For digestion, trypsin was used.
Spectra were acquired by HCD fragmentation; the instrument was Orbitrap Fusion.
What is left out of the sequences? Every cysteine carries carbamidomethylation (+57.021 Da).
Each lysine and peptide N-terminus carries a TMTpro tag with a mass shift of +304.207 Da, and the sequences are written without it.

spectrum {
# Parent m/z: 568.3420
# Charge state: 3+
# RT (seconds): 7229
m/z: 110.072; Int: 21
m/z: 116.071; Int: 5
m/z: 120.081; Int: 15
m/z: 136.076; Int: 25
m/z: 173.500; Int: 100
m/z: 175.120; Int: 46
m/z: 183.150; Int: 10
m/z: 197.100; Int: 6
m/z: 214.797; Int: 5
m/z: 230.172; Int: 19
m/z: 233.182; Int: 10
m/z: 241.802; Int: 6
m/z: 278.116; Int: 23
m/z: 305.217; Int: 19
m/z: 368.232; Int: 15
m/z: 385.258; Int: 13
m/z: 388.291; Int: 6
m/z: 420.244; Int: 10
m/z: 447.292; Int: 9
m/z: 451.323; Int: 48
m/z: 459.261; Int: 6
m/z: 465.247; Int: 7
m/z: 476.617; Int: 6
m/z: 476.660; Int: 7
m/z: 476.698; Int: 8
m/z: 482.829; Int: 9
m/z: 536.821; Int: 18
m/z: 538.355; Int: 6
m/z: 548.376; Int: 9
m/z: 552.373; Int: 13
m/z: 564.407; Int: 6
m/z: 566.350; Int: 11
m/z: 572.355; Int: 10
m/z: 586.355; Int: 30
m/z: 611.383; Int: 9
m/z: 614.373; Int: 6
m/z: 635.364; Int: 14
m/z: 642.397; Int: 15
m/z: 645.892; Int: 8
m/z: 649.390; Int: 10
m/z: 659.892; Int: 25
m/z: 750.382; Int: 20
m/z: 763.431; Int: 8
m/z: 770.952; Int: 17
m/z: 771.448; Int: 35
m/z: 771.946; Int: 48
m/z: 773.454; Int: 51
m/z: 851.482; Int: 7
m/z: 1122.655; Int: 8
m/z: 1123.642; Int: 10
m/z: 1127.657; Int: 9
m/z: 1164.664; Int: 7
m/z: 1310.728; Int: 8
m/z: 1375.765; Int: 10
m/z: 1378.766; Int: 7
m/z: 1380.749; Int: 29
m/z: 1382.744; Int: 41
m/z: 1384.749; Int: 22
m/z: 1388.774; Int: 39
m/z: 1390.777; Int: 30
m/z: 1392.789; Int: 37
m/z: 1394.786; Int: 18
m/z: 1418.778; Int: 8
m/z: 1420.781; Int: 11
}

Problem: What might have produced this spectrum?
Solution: DKYGVFPLR - almost certain

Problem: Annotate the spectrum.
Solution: imm. F = 120.081, imm. Y = 136.076, y1 = 175.120, intact tag = 305.217, y3-17 = 368.232, y3 = 385.258, b1 = 420.244, b4(2+) = 536.821, b5(2+) = 586.355, y5-17 = 614.373, y8(2+) = 642.397, b6(2+) = 659.892, y7 = 851.482